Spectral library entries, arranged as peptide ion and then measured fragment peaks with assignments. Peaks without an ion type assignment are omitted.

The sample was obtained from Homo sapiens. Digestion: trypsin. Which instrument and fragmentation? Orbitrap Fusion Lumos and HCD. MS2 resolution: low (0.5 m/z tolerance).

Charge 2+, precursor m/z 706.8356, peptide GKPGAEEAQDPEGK
[129.14,449] y1-18
[147.16,56] y1
[186.18,273] b2
[204.16,298] y2
[430.25,349] y4
[431.15,99] y4 M+1
[614.38,1000] y12^2
[744.30,61] y7
[983.40,160] b10
[984.39,111] b10 M+1
[1073.52,59] y10
[1130.47,79] y11
[1210.61,77] y12-17
[1227.55,290] y12
[1228.62,80] y12 M+1
Conf.: very strong, 99%

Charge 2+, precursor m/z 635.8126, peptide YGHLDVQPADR
[157.05,134] y1-18
[175.07,412] y1
[340.18,117] b3-18
[358.16,641] b3
[359.22,128] b3 M+1
[407.24,133] b7^2
[458.21,344] y4
[471.25,274] b4
[525.95,1000] y9^2
[554.30,320] y10^2
[586.34,318] y5
[626.95,456] parent-18^2
[685.37,420] y6
[686.36,153] y6 M+1
[800.34,756] y7
[813.35,124] b7
[913.45,909] y8
[914.49,347] y8 M+1
Conf.: very strong, 99%